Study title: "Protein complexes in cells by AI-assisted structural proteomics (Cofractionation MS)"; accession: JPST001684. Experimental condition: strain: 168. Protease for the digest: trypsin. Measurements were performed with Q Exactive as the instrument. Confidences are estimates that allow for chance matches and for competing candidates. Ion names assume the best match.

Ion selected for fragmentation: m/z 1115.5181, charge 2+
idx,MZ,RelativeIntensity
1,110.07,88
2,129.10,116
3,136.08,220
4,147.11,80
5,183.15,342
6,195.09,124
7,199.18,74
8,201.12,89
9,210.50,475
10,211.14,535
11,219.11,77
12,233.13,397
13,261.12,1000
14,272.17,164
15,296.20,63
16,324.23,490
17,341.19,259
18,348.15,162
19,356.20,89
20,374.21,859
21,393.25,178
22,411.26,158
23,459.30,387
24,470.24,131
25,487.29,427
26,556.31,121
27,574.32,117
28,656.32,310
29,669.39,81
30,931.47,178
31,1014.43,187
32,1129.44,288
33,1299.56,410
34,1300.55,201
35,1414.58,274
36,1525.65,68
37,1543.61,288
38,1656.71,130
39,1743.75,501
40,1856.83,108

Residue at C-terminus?
Lysine, i.e. K.

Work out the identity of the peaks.
147.11 y1 | 341.19 y3 | 470.24 y4 | 656.32 y5 | 1014.43 y8 | 1129.44 y9 | 1299.56 y11 | 1414.58 y12 | 1543.61 y13 | 1656.71 y14 | 1743.75 y15 | 1856.83 y16 | 261.12 b2 | 374.21 b3 | 487.29 b4 | 574.32 b5 | 931.47 b8 | 129.10 y1-H2O | 1525.65 y13-H2O | 356.20 b3-H2O | 556.31 b5-H2O | 669.39 b6-H2O | 233.13 a2 | 459.30 a4 | 183.15 PI-CO internal | 195.09 GH internal | 201.12 IS internal | 211.14 PI internal | 324.23 PII internal | 411.26 PIIS internal | 110.07 imm. H | 136.08 imm. Y

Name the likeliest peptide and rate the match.
  YPIISIEDGLDENDWEGHK, 99%

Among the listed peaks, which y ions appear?
y1, y3, y4, y5, y8, y9, y11, y12, y13, y14, y15 and y16.